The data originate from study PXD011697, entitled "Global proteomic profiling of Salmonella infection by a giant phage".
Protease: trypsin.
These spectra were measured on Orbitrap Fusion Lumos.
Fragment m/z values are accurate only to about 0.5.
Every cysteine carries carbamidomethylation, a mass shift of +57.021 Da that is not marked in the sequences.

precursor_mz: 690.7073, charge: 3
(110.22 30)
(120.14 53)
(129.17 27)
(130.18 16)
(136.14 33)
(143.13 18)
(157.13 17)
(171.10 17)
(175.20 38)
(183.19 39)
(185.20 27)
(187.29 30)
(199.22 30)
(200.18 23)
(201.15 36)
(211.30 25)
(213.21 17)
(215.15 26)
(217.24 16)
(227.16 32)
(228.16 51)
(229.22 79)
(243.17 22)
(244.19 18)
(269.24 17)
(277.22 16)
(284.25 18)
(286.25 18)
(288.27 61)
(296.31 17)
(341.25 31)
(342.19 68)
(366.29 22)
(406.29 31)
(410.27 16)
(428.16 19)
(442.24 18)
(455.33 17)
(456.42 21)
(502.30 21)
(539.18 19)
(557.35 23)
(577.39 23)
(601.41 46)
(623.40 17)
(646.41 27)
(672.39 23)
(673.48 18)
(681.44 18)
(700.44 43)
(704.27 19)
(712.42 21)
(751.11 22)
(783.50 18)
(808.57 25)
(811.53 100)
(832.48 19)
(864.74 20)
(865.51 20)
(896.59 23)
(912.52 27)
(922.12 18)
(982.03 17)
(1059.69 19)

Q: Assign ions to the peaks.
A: [(175.20, "y(1)"), (288.27, "y(2)"), (502.30, "y(4)"), (601.41, "y(5)"), (811.53, "y(7)"), (406.29, "y(7)++"), (912.52, "y(8)"), (1059.69, "y(9)"), (808.57, "y(14)++"), (229.22, "b(2)"), (342.19, "b(3)"), (455.33, "b(4)"), (681.44, "b(6)"), (341.25, "b(6)++"), (157.13, "y(1)-H2O"), (751.11, "y(13)-H2O++"), (201.15, "a(2)"), (120.14, "Imm-F")]

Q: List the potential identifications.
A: VELLPENSEFTPIVVDLR (prob. 99%)

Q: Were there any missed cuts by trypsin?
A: The peptide contains none.

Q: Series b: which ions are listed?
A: b2, b3, b4 and b6.

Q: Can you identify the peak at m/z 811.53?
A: Assignment for m/z 811.53: y(7), i.e. the last 7 residues (PIVVDLR), charge 1+.